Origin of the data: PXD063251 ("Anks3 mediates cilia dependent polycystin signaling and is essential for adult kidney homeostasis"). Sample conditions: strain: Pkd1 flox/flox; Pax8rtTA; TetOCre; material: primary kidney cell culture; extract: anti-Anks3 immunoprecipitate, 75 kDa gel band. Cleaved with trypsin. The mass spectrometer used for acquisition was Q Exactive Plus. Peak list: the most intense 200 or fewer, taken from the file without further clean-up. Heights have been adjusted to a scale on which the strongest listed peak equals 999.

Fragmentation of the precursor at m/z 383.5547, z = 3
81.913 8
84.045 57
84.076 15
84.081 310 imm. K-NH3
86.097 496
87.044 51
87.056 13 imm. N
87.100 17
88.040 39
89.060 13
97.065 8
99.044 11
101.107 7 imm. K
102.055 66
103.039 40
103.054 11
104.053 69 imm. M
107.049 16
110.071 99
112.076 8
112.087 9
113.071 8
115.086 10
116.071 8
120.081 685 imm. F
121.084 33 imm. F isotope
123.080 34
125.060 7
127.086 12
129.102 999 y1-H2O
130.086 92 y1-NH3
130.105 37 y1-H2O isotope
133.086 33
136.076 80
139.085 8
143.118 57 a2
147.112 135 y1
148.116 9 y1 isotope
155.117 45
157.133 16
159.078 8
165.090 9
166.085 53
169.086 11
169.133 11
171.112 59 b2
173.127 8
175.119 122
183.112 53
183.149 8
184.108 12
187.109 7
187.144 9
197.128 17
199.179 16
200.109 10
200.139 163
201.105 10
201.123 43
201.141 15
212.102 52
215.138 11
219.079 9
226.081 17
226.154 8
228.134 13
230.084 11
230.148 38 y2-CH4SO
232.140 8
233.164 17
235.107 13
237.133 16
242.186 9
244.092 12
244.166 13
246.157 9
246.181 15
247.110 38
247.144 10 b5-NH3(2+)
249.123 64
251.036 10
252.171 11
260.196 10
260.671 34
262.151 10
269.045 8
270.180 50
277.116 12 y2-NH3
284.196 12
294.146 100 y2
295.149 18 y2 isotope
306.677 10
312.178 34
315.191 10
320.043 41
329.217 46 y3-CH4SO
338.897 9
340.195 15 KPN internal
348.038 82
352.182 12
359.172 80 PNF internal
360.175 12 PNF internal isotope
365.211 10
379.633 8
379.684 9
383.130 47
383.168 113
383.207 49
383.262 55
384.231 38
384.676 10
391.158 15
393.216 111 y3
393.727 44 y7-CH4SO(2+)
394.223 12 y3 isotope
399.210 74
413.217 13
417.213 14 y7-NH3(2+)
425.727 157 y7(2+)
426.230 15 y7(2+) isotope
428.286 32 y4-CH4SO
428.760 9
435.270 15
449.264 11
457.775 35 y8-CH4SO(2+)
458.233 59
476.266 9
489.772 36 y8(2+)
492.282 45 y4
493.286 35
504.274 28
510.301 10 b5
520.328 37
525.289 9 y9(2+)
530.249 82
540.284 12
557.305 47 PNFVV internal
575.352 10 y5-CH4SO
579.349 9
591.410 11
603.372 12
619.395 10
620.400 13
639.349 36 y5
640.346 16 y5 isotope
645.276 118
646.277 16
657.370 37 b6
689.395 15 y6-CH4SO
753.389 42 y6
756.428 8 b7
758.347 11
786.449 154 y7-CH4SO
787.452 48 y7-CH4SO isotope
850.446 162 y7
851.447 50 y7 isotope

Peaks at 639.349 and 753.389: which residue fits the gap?
Here the gap is 114.040, a match for asparagine (N) with its residue mass of 114.043.

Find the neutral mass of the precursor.
M = (m/z − 1.00728) × 3 = 1147.642 Da.

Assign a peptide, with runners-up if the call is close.
VAKPNFVVM(ox)K
Chance of being right: 99%
Likely also present: FENLDMSHR, 3+, precursor 383.51. Ions: y1 175.12, y2 312.18, b3 391.16, y3 399.21, y4 530.25, y5 645.28